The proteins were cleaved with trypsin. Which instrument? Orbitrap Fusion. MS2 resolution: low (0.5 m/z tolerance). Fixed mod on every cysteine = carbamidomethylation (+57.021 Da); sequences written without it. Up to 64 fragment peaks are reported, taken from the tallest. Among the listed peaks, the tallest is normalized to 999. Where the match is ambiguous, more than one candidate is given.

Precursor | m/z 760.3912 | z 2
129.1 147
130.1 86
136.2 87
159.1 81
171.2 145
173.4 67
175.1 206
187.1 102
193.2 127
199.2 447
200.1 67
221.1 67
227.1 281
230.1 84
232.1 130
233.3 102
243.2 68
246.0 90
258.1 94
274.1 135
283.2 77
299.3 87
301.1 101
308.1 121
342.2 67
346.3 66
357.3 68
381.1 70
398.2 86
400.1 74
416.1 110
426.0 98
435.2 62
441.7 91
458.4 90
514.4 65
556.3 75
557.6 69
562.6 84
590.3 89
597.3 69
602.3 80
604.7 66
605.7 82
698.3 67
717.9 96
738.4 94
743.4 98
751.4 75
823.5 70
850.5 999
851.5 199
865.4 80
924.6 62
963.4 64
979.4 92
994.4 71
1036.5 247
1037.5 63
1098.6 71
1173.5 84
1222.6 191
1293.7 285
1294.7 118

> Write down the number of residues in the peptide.
Number of residues: 15.

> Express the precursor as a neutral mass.
Evaluating 2 × (m/z − 1.00728) gives 1518.768 Da.

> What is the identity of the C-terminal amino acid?
It is arginine (R).

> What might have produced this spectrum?
ILAGEGEPYAGSVTR [99%]

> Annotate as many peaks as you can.
y_1	175.1
y_6	590.3
y_8	850.5
y_8++	426.0
y_9	979.4
y_10	1036.5
y_12	1222.6
y_13	1293.7
b_2	227.1
y_2-H2O	258.1
y_3-H2O	357.3
a_2	199.2
p-H2O++	751.4
immonium Y	136.2
y_8 M+1	851.5
y_10 M+1	1037.5
y_13 M+1	1294.7

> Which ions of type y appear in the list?
y1, y6, y8, y9, y10, y12 and y13.